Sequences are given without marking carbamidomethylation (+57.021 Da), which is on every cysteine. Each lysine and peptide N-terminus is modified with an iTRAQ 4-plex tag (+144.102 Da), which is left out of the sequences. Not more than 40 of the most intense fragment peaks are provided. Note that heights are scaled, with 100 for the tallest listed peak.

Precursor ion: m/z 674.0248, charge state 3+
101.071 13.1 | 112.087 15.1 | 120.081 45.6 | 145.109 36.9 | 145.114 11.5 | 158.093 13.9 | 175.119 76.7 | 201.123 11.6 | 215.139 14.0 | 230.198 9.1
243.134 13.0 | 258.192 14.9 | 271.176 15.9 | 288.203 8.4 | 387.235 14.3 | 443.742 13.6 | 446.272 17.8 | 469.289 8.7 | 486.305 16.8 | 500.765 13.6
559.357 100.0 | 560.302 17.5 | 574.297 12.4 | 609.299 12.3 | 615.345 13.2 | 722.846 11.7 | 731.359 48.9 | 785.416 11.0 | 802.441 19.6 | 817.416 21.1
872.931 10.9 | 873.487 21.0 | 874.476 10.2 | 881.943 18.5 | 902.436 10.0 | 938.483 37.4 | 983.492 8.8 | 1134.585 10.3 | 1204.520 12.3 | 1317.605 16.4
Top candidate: LEVERDNFAQDLGTLR
How sure: 0.99
Other candidates: -
Modifications: only the fixed ones
Chemical formula: C84[13C]3H142N25[15N]O29
Monoisotopic mass: 2019.0507 Da
Precursor mass error: +0.9 ppm
Backbone bonds with an ion: 12 of 15
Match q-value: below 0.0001
Source protein: Glial fibrillary acidic protein (Gfap, P03995)
Protein positions: 134-149
Labelled peaks:
ion	m/z
y1	175.119
y2	288.203
y4	446.272
y5	559.357
y7	802.441
y8	873.487
y10	1134.585
y14++	817.416
y15++	881.943
b1	258.192
b2	387.235
b3	486.305
b4	615.345
b6++	443.742
b7++	500.765
b8++	574.297
b11++	731.359
y1-NH3	158.093
y2-NH3	271.176
y7-NH3	785.416
y15-H2O++	872.931
b7-NH3	983.492
b11-NH3++	722.846
a1	230.198
internal TL	215.139
imm. Q	101.071
imm. R-NH3	112.087
imm. F	120.081
whole tag	145.109

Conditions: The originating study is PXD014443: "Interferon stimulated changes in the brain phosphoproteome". The sample material stems from Mus musculus. Experimental condition: material: primary astrocytes; extract: singly phosphorylated peptides; fraction: 2. Cleaved with trypsin. For these measurements the instrument was Q Exactive.